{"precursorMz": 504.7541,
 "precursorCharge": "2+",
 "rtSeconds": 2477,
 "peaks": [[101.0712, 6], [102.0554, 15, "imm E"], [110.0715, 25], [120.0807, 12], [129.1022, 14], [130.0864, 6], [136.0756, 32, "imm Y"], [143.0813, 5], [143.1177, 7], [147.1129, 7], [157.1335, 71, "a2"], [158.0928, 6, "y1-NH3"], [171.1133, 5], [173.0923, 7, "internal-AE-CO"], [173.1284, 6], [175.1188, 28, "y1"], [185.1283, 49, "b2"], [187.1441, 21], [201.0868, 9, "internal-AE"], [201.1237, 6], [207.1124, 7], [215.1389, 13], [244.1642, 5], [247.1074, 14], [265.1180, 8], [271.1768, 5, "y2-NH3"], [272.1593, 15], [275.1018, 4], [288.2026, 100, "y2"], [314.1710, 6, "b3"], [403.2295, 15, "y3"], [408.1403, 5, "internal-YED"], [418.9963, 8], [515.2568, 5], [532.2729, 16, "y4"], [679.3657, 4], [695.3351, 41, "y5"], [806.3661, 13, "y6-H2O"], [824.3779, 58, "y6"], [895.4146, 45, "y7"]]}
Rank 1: LAEYEDLR
Reliability: confident, 99%
Modifications: none; Formula: C44H69N11O16; Theoretical neutral mass: 1007.4924 Da; Precursor mass error: +1.3 ppm; Share of listed intensity explained: 72%; Cleavages seen: 7 of 7; Neutral mass: 1007.494 Da; Order not shown by the fragments: none

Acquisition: The specimen is from Drosophila melanogaster. Enzyme: trypsin. Tandem mass spectra were obtained on Q Exactive by means of HCD fragmentation.